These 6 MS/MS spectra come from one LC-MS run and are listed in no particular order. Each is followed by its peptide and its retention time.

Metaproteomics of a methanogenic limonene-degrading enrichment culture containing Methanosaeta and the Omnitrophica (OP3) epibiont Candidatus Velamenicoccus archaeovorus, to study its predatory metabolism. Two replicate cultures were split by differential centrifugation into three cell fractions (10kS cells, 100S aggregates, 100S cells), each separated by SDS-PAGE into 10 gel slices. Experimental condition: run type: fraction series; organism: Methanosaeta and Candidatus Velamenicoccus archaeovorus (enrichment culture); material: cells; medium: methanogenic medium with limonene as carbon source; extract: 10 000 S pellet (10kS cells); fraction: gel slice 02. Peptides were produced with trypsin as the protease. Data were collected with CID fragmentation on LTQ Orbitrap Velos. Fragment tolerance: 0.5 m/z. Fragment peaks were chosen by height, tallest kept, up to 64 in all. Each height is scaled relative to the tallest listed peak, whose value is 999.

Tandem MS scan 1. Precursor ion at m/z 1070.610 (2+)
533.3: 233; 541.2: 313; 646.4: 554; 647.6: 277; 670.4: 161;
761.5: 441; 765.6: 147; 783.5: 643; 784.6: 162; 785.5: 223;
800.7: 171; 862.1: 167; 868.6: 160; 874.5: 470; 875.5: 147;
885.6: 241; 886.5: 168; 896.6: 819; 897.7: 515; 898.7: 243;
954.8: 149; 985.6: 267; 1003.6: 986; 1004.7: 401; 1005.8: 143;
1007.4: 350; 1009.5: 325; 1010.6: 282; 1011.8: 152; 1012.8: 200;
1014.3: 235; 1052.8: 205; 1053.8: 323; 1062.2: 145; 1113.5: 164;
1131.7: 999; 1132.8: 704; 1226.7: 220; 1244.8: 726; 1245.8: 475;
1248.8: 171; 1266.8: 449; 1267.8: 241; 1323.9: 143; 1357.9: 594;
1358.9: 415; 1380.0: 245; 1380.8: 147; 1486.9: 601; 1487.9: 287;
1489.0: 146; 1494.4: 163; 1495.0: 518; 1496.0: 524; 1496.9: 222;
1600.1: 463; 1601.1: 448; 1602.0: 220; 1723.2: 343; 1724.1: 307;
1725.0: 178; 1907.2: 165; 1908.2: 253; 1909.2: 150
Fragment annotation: y5 533.3, y6 646.4, y7 761.5, y8 874.5, y9 1003.6, y10 1131.7, y11 1244.8, y12 1357.9, y13 1486.9, y14 1600.1, y14++ 800.7, y16++ 885.6, y19++ 1014.3, b8 783.5, b9 896.6, b12 1266.8, b13 1380.0, b14 1495.0, b16++ 862.1, b18 1907.2, y12-H2O++ 670.4, b8-H2O 765.6, b12-H2O 1248.8, a9 868.6, y9-H2O or y18++ 985.6, y6 M+1 647.6, b8 M+1 784.6, y8 M+1 875.5, b9 M+1 897.7, y9 M+1 1004.7, y10 M+1 1132.8, y11 M+1 1245.8, b12 M+1 1267.8, y12 M+1 1358.9, b13 M+1 1380.8, y13 M+1 1487.9, b14 M+1 1496.0, y14 M+1 1601.1
Match: IGAEAVLELLKEIDLDALSK, 99%
Elution time: 76.0 minutes

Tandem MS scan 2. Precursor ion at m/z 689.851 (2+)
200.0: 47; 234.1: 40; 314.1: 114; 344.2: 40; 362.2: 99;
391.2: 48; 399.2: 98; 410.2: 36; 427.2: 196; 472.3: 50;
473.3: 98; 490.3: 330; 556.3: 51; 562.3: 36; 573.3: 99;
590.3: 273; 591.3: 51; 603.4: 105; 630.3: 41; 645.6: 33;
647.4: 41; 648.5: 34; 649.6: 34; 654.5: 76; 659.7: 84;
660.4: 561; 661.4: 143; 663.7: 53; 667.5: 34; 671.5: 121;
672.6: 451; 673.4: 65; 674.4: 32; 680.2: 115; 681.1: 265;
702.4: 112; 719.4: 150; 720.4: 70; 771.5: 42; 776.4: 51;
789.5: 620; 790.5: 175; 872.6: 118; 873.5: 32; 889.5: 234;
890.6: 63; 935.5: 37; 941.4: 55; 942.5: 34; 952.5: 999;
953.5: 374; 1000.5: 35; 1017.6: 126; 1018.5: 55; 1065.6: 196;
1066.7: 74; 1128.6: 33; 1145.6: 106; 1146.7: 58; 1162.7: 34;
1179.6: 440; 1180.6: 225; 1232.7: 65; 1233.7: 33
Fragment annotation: y2 234.1, y3 362.2, y4 490.3, y5 603.4, y6 660.4, y7 789.5, y8 952.5, y9 1065.6, y10 1179.6, y11++ 654.5, b2 200.0, b3 314.1, b4 427.2, b5 590.3, b6 719.4, b7 776.4, b8 889.5, b9 1017.6, b10 1145.6, b11 1232.7, y3-H2O 344.2, y4-H2O 472.3, y4-NH3 473.3, y7-H2O 771.5, y8-NH3 935.5, y10-NH3 1162.7, b4-NH3 410.2, b5-NH3 573.3, b6-NH3 702.4, b8-NH3 872.6, b9-NH3 1000.5, b10-NH3 1128.6, a4 399.2, a5 562.3, p-H2O++ 681.1, b5 M+1 591.3, y6 M+1 661.4, b6 M+1 720.4, y7 M+1 790.5, b8-NH3 M+1 873.5, b8 M+1 890.6, y8 M+1 953.5, b9 M+1 1018.5, y9 M+1 1066.7, b10 M+1 1146.7, y10 M+1 1180.6, b11 M+1 1233.7
Match: AQNLYEGIQQSK, 99%
Elution time: 30.9 minutes

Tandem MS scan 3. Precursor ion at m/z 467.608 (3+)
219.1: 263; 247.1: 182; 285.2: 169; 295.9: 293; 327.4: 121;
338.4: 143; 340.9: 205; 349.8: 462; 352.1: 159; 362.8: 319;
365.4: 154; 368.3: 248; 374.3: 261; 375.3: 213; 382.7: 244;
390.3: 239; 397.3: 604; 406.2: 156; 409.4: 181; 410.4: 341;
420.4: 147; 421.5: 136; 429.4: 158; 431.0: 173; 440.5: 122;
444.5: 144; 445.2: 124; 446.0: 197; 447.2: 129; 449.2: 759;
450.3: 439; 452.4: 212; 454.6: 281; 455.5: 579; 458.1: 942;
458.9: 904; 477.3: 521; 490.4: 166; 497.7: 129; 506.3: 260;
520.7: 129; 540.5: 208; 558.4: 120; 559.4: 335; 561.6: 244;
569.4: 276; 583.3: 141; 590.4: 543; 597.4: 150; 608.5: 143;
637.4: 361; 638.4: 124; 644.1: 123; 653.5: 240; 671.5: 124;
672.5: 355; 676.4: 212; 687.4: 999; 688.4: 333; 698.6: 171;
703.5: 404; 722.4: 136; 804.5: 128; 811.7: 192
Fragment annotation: y4 390.3, y5 477.3, y6 590.4, y6++ 295.9, y7 703.5, y8 804.5, b5 597.4, b6 698.6, b6++ 349.8, b7 811.7
Match: KLQNITLLSGGEK, 99%
Elution time: 35.4 minutes

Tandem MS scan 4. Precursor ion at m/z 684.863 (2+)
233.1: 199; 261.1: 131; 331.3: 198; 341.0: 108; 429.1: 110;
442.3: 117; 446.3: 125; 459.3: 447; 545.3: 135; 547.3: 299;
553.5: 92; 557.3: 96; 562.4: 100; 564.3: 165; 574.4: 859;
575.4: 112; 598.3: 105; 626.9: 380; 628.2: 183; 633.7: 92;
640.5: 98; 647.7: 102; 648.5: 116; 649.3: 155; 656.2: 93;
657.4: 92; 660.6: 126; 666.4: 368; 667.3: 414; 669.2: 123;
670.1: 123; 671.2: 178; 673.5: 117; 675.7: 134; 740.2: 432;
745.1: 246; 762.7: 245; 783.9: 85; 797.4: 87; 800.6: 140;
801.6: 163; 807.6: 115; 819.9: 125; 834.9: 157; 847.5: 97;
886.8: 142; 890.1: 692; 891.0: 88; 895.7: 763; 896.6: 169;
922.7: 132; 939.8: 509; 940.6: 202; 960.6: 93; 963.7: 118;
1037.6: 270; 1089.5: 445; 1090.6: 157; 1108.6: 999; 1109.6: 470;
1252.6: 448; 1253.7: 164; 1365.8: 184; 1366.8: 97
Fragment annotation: y3 446.3, y4 547.3, y5 660.6, y6 807.6, y7 922.7, y8 1037.6, y9 1108.6, b2 261.1, b5 562.4, a2 233.1
Match: LFADDFLTWLK, 99%
Elution time: 75.8 minutes

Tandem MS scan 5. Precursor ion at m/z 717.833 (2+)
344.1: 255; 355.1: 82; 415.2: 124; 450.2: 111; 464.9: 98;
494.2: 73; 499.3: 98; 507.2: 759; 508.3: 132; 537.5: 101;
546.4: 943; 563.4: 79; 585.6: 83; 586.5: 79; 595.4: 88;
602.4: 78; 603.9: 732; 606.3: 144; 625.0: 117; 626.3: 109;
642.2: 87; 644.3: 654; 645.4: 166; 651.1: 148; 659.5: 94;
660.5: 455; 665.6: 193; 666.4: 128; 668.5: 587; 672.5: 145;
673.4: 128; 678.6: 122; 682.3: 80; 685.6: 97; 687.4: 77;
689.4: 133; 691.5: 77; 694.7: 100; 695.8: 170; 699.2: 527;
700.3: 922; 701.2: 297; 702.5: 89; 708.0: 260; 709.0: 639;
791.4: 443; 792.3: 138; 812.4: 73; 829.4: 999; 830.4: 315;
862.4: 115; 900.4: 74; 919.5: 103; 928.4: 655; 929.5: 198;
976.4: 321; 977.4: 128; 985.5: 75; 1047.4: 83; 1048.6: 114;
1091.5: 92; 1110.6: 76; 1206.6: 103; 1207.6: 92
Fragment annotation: y4 450.2, y6 644.3, y8 829.4, y8++ 415.2, y9 928.4, y10 1091.5, y10++ 546.4, y11 1206.6, y11++ 603.9, y12++ 660.5, b3 344.1, b5 606.3, b7 791.4, b9 985.5, y6-H2O 626.3, y8-NH3 812.4, a8 900.4, y9++ or b8++ 464.9, y5 or b4 507.2, p-H2O++ 709.0, y6 M+1 645.4, b7 M+1 792.3, y8 M+1 830.4, y9 M+1 929.5, y11 M+1 1207.6
Match: DIDYVNAHGSSTR, 99%
Elution time: 24.0 minutes

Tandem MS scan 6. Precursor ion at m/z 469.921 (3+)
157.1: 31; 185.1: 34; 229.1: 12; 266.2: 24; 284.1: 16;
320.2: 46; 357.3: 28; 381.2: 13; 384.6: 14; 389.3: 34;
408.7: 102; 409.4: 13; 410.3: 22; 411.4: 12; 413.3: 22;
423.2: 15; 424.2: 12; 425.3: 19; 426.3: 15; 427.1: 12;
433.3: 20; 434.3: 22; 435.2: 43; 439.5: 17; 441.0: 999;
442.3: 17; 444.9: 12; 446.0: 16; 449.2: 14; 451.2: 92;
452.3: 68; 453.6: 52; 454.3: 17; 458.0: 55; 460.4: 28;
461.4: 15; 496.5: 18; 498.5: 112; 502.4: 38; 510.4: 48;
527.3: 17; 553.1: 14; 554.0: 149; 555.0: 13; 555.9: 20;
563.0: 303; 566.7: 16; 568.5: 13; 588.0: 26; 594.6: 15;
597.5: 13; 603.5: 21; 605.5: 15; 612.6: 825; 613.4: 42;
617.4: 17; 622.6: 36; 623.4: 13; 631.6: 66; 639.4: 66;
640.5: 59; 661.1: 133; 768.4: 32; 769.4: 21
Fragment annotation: y3 389.3, y4 502.4, y5 639.4, y5++ 320.2, y6 768.4, y8++ 498.5, y9++ 563.0, y10++ 612.6, y10+++ 408.7, y11++ 661.1, b2 185.1, b4 413.3, b9++ 510.4, b11++ 631.6, y9-H2O++ 554.0, b3-H2O 266.2, a2 157.1, y11+++ or y7++ 441.0
Match: SPVENIEHIIEK, 99%
Elution time: 52.8 minutes